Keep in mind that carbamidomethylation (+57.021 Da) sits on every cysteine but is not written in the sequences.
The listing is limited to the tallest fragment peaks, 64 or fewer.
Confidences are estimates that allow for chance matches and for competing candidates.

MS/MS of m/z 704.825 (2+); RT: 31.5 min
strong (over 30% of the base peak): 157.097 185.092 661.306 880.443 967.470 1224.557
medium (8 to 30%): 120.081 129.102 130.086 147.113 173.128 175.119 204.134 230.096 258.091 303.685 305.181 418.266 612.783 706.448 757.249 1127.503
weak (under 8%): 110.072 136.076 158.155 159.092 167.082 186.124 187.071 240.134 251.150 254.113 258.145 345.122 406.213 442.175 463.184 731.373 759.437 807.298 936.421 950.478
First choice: SPPCSPSYDLTGK (confidence 99%)
Modified residues: only the fixed ones
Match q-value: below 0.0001
Observed mass: 1407.635 Da
Residues the ladder does not order: P6-D9
Fragment annotation: 129.102: y1-H2O, 130.086: y1-NH3, 136.076: immonium Y, 147.113: y1, 157.097: a2, 167.082: b2-H2O, 185.092: b2, 186.124: y2-H2O, 204.134: y2, 230.096: int PC-CO, 258.091: int PC, 305.181: y3, 345.122: int PCS, 418.266: y4, 442.175: b4, 463.184: int PSYD, 612.783: y11²⁺, 661.306: y12²⁺, 880.443: y8, 967.470: y9, 1127.503: y10, 1224.557: y11

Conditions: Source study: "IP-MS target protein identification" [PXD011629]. Recorded for this sample: material: SDS-PAGE gel band of immunoprecipitate; treatment: immunoprecipitation with monoclonal antibody; extract: antibody pull-down, in-gel digest. The sample was digested using trypsin. Fragmented using HCD.